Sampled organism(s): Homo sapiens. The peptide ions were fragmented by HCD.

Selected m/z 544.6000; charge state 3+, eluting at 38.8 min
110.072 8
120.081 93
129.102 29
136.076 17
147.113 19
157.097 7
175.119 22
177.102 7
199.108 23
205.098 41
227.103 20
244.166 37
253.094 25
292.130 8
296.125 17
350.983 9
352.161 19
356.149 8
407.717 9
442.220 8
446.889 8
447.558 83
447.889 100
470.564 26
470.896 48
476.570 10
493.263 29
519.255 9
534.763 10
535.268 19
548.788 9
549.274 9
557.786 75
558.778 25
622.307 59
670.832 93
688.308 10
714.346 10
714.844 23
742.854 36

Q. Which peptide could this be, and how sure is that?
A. FGSPEEATPSSRPNR [99%]

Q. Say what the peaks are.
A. 175.119 (y1 +R), 493.263 (y9++), 557.786 (y10++ +E), 622.307 (y11++ +E), 670.832 (y12++ +P), 447.558 (y12+++), 714.346 (y13++ +S), 476.570 (y13+++), 742.854 (y14++ +G), 205.098 (b2 +FG), 292.130 (b3 +S), 549.274 (y10-NH3++), 177.102 (a2), 199.108 (int TP), 227.103 (int PE), 120.081 (imm. F), 447.889 (y12+++ isotope)